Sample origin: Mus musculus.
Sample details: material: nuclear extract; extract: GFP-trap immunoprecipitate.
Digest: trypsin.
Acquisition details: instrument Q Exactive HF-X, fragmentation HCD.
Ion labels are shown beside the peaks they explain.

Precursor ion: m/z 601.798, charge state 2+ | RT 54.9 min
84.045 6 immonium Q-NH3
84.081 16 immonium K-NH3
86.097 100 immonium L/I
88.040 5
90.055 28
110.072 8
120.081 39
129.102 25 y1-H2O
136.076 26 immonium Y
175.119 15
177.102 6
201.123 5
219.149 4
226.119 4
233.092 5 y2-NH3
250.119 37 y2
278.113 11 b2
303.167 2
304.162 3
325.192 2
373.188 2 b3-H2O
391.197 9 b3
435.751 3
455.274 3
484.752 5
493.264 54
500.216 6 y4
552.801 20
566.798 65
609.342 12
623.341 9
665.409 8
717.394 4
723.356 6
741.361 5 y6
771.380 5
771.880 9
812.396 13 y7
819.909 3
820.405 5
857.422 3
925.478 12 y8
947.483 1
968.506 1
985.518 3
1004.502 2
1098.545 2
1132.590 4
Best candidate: NYLALQSYCK (almost certain)
Modifications: none; Calculated monoisotopic mass: 1201.5801 Da; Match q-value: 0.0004; Neutral mass: 1201.581 Da; Order not fixed by the main ion series: N1-Y2, L5-Q6, S7-Y8, C9-K10